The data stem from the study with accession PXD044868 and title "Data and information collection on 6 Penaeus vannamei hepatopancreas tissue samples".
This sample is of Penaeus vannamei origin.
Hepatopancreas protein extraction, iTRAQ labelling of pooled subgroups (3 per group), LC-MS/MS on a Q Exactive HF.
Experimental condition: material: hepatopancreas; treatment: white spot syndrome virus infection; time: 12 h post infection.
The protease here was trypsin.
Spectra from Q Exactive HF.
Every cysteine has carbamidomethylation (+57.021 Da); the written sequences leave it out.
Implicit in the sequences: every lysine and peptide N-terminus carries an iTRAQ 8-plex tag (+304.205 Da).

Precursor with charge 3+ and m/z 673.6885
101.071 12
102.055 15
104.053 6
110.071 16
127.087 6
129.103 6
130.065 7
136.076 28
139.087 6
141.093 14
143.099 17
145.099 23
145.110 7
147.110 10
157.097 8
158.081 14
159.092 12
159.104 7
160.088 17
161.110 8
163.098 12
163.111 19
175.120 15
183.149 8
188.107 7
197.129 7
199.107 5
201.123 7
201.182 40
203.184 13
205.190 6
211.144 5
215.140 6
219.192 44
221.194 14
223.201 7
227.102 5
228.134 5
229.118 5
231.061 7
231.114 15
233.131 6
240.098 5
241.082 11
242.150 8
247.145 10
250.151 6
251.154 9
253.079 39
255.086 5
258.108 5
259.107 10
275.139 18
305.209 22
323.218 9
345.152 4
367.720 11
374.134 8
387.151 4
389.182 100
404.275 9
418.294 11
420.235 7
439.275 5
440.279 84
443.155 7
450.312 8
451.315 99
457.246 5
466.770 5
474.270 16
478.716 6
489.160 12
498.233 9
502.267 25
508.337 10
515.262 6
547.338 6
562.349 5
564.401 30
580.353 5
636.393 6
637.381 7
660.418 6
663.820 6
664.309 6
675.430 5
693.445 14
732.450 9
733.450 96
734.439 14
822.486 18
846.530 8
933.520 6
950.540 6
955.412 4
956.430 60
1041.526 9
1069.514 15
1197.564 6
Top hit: Q[-17.0265]FDDYLQEELK (fair)
Observed mass: 2018.044 Da
Matched peaks:
* 451.315 = y1
* 564.401 = y2
* 693.445 = y3
* 822.486 = y4
* 950.540 = y5
* 956.430 = b5
* 1069.514 = b6
* 1197.564 = b7
* 675.430 = y3-18
* 933.520 = y5-17
* 466.770 = y5-18^2+
* 387.151 = int QEE
* 101.071 = imm. Q
* 102.055 = imm. E
* 136.076 = imm. Y